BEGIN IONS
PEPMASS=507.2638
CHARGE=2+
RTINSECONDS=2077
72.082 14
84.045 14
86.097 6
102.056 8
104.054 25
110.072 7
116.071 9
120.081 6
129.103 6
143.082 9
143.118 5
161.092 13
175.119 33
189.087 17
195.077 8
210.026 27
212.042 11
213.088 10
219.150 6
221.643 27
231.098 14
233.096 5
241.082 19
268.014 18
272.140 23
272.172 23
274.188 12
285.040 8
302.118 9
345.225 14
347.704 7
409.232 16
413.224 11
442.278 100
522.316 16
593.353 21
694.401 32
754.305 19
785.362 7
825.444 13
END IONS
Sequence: STMTALHPR
Estimated probability: 0.99
Modified residues: none | Formula: C42H72N14O13S | Calculated monoisotopic mass: 1012.5124 Da | Precursor error: +0.6 ppm | Intensity explained: 38% | Bond coverage: 7 of 8 | Taxon: Mus musculus | Precursor neutral mass: 1012.513 Da | Stretches of unproven order: S1-T2
Assigned peaks: 86.097: immonium L/I | 104.054: immonium M | 110.072: immonium H | 161.092: a2 | 175.119: y1 | 189.087: b2 | 272.172: y2 | 302.118: b3-H2O | 347.704: y6 2+ | 409.232: y3 | 413.224: y7 2+ | 522.316: y4 | 593.353: y5 | 694.401: y6 | 825.444: y7

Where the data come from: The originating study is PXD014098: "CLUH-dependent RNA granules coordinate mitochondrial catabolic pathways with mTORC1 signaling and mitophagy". The sample derives from Mus musculus. Experimental condition: material: primary hepatocytes; genotype: liver-specific Cluh knockout. Protein cleavage by trypsin. Run on Q Exactive, fragmented with HCD.